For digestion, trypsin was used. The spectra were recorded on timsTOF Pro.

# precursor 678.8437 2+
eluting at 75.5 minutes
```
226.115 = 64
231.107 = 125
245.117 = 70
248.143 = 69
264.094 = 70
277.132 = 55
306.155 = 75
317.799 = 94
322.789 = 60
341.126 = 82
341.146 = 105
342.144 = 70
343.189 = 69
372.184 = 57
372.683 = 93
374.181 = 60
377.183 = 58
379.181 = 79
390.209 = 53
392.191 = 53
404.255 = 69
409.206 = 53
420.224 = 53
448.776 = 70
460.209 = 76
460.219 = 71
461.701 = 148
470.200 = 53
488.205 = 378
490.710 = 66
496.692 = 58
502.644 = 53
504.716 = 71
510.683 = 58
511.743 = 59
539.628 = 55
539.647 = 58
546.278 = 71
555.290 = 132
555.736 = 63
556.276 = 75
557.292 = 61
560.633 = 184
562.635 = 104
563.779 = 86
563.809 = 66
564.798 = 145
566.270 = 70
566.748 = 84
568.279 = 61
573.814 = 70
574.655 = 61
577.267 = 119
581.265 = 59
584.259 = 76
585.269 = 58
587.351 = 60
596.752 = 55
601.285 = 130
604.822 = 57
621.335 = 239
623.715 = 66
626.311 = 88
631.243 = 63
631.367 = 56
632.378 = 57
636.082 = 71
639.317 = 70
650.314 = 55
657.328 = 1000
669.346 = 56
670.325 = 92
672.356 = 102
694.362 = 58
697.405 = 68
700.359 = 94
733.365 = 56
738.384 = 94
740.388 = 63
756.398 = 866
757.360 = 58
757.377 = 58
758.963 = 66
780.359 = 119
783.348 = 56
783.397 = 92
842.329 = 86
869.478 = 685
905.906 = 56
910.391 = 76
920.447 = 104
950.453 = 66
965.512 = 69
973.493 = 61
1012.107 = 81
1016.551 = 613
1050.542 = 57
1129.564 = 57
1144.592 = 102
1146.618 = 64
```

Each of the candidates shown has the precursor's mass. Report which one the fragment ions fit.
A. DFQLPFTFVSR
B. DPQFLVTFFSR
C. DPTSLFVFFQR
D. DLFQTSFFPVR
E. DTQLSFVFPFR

Chosen: B (DPQFLVTFFSR). Ion types: b and y; matched: 2 for A, 8 for B, 1 for C, 2 for D and 1 for E.

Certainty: 99%
Assigned peaks: 226.12 (int(PQ)) | 341.15 (b3) | 392.19 (y3-NH3) | 470.20 (b4-H2O) | 488.21 (b4) | 556.28 (y4) | 563.81 (y9-H2O++) | 584.26 (b5-NH3) | 601.29 (b5) | 621.34 (y10++) | 639.32 (y5-H2O) | 657.33 (y5) | 670.33 (parent-NH3++) | 700.36 (b6) | 738.38 (y6-H2O) | 756.40 (y6) | 783.40 (b7-H2O) | 869.48 (y7) | 1016.55 (y8) | 1144.59 (y9)